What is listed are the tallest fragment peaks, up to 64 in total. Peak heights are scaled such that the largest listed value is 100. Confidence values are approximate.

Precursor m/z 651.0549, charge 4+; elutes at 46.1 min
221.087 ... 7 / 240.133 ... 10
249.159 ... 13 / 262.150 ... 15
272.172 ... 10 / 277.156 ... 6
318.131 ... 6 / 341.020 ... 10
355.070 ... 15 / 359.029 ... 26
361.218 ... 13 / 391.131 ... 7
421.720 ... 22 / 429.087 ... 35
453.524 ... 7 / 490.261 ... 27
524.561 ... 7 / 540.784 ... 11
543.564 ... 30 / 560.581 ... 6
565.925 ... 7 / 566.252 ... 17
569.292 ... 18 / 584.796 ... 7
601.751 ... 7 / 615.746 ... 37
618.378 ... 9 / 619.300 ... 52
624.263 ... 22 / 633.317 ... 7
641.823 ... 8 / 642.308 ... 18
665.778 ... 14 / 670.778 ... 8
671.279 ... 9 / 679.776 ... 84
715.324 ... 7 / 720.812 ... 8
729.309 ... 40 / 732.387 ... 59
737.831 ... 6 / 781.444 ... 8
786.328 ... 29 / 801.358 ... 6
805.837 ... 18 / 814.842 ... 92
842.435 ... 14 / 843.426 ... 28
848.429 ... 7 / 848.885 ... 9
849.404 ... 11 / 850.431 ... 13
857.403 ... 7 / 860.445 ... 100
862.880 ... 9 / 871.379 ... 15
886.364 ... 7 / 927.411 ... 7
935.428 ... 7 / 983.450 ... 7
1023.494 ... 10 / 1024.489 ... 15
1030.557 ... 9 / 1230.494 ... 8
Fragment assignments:
y2 +SR: 262.150
y3 +V: 361.218
y4 +E: 490.261
y5 +E: 619.300
y6 +L: 732.387
y7 +Q: 860.445
y9 +GI: 1030.557
b8: 886.364
b12: 1230.494
b12++: 615.746
b13++ +Q: 679.776
b13+++: 453.524
b14++ +V: 729.309
b15++ +N: 786.328
b15+++: 524.561
b16++ +G: 814.842
b16+++: 543.564
b17++ +I: 871.379
b18++ +Q: 935.428
y7-H2O: 842.435
y7-NH3: 843.426
y7-H2O++: 421.720
b13-H2O++: 670.778
b16-H2O++: 805.837
b17-NH3++: 862.880
b19-NH3++: 983.450
b13-H2O++ 13C: 671.279
Best hit: DSHHQGSHSEGAQVNGIQLEEVSR
Assignment confidence: 99%
Elemental formula: C105H165N37O41 | Mass error: -2.3 ppm | Cleavages seen: 12 of 23 | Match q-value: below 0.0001 | Measured neutral mass: 2600.190 Da | Stretches of unproven order: D1-H8, S9-A12, S23-R24

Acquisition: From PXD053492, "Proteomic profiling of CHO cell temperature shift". The sample comes from Cricetulus griseus. Experimental condition: strain: CHO-K1 (monoclonal antibody producing); material: cells; medium: SFM-II; treatment: 37 °C (no shift). The protease here was trypsin. Fragmentation: HCD; instrument: Orbitrap Eclipse.